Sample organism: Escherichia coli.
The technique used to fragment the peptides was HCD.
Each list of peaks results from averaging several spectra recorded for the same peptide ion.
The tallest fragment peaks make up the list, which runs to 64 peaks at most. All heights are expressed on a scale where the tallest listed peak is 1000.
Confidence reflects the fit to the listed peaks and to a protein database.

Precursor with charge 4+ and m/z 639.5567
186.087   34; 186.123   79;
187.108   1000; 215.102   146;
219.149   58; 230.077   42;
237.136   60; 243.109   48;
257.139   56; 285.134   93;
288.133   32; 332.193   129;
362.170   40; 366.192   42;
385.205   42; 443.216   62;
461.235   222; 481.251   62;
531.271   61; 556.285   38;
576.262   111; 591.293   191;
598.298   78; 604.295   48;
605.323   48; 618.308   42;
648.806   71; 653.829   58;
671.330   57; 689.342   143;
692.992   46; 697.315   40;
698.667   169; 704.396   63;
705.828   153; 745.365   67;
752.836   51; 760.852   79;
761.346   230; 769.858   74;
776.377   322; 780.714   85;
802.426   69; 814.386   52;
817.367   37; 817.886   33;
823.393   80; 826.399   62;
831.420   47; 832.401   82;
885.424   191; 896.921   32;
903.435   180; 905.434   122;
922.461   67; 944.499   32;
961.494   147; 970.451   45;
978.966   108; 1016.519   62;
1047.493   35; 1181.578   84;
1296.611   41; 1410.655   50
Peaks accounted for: y3 +GQK 332.19 | y5 +DE 576.26 | y6 +L 689.34 | y7 +S 776.38 | b2 +DV 215.10 | b3 +F 362.17 | b4 +V 461.24 | b5 +H 598.30 | b6 +F 745.37 | b7 +S 832.40 | b8 +A 903.44 | b9 +I 1016.52 | y6-H2O 671.33 | y12-H2O++ 697.32 | y13-H2O++ 761.35 | y14-H2O++ 817.89 | y16-H2O++ 896.92 | y17-H2O++ 970.45 | b7-H2O 814.39 | b8-H2O 885.42 | a2 187.11 | int(GQ) 186.09 | int(ND) 230.08 | int(VH) 237.14 | int(QN) 243.11 | int(HF-CO) 257.14 | int(HF) 285.13 | int(FVHF) 531.27
Match: DVFVHFSAIQNDGYK(+58.01)SLDEGQK
ID confidence: secure, 98%
Molecular formula: C113H167N29O39; Monoisotopic mass: 2554.1976 Da; Intensity explained: 59%; Bond coverage: 12 of 21; Source protein: Cold shock protein CspA (cspA, P0A9X9); Position in protein: 29-50; Protein's organism: Escherichia coli; Order not shown by the fragments: D1-V2, Q10-K15, D18-E19, G20-K22